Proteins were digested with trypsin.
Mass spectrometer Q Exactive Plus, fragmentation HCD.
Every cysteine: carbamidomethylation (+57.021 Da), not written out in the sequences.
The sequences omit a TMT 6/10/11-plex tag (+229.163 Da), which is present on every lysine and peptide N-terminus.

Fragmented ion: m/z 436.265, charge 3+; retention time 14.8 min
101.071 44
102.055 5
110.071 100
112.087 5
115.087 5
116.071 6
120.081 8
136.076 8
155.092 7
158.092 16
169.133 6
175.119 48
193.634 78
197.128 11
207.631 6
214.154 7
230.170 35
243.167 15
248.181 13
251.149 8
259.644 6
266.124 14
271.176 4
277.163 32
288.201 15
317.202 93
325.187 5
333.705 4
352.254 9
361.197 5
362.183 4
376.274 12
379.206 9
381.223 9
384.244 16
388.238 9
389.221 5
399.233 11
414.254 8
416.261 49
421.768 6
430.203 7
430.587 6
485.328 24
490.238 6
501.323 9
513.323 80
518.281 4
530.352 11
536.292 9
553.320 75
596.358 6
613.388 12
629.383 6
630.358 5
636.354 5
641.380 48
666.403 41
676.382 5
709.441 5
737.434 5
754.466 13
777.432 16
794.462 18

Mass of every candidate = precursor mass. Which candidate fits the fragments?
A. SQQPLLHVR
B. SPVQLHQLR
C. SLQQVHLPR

B - SPVQLHQLR.

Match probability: 0.99
Labelled peaks:
101.071  imm Q
110.071  imm H
112.087  imm R-NH3
158.092  y1-NH3
169.133  internal-PV-CO
175.119  y1
197.128  internal-PV
230.170  whole tag
251.149  internal-LH
266.124  internal-HQ
271.176  y2-NH3
277.163  y4++
288.201  y2
317.202  b1
325.187  internal-PVQ
333.705  y5++
379.206  internal-QLH
389.221  y6-NH3++
399.233  y3-NH3
414.254  b2
416.261  y3
430.587  parent-NH3+++
485.328  a3
513.323  b3
536.292  y4-NH3
553.320  y4
613.388  a4
641.380  b4
666.403  y5
737.434  b5-NH3
754.466  b5
777.432  y6-NH3
794.462  y6